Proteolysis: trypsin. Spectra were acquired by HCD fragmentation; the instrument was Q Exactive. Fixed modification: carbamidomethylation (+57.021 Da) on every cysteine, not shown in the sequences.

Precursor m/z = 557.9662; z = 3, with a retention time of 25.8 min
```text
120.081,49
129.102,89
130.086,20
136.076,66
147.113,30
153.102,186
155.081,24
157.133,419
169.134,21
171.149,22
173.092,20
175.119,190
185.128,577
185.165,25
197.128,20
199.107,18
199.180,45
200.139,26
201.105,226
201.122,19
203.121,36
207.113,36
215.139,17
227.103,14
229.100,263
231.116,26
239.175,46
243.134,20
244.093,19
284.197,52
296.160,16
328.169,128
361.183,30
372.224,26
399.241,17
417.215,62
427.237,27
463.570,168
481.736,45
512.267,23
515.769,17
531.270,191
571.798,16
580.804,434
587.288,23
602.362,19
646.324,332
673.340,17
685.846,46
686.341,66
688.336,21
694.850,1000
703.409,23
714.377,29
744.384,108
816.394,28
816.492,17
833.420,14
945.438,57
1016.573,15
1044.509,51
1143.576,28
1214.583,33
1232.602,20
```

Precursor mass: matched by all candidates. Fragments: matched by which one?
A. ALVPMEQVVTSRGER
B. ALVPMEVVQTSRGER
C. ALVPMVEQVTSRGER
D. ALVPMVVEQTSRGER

D

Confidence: 0.99
What each peak is:
mz,ion
175.119,y1
361.183,y3
833.420,y7
417.215,y7++
481.736,y8++
531.270,y9++
580.804,y10++
646.324,y11++
694.850,y12++
463.570,y12+++
744.384,y13++
185.128,b2
284.197,b3
587.288,y5-NH3
688.336,y6-NH3
816.394,y7-NH3
945.438,y8-NH3
1044.509,y9-NH3
1143.576,y10-NH3
571.798,y10-H2O++
685.846,y12-H2O++
686.341,y12-NH3++
157.133,a2
169.134,internal-VP-CO
197.128,internal-VP
201.105,internal-PM-CO
203.121,internal-MV-CO
229.100,internal-PM
231.116,internal-MV
328.169,internal-VPM
427.237,internal-VPMV